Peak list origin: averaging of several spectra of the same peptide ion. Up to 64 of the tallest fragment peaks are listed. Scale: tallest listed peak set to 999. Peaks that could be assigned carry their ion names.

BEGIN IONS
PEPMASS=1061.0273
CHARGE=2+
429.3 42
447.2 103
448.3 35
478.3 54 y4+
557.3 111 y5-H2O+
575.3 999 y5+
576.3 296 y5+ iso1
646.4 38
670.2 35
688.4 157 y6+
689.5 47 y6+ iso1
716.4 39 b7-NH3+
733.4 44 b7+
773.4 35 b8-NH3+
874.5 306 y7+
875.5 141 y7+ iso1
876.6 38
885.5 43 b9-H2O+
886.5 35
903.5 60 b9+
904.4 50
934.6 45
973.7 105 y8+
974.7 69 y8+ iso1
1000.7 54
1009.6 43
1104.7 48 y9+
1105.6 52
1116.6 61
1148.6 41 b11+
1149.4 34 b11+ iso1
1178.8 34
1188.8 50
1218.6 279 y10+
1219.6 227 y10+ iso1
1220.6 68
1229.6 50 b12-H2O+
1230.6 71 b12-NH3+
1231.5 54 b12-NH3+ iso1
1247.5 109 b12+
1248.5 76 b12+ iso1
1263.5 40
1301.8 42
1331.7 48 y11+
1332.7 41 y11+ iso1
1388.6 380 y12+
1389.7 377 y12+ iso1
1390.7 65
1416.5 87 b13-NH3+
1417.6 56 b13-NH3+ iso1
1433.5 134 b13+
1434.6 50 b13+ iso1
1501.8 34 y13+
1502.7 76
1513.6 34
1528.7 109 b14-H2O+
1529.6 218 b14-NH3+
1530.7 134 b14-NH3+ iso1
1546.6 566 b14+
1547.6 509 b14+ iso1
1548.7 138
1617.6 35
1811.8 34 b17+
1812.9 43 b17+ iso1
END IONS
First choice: ADGFNDIGINMVWLPPAYK (confidence 0.99)
PTMs: none; Calculated monoisotopic mass: 2120.0401 Da; Intensity explained: 84%; Bonds covered: 11 of 18; From protein: Cytoplasmic alpha-amylase (amyA, P26612); Taxon: Escherichia coli

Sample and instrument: The sample was taken from Escherichia coli. These are CID spectra. Fragment masses are of low resolution, good to about 0.5 m/z.